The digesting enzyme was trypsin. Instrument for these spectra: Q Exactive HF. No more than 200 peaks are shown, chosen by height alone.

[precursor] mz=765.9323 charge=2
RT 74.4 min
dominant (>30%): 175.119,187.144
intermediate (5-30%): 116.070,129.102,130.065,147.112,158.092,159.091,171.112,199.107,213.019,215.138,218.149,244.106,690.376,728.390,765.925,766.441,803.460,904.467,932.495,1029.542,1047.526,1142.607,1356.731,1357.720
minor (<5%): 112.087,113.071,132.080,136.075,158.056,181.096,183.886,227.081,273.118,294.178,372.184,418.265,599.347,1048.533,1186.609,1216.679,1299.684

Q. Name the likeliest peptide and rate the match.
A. TIIRDELSTIVDR, 90%

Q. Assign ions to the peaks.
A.
* 175.119 = y1
* 187.144 = a2
* 215.138 = b2
* 1356.731 = b12
* 765.925 = prec++
* 1047.526 = y9
* 690.376 = y6
* 158.092 = y1-NH3
* 1029.542 = b9
* 932.495 = y8
* 803.460 = y7
* 728.390 = b6
* 273.118 = y2-NH3
* 112.087 = immonium R-NH3
* 1186.609 = y10-NH3
* 1299.684 = y11-NH3
* 1048.533 = y9 isotope
* 372.184 = y3-NH3
* 599.347 = b5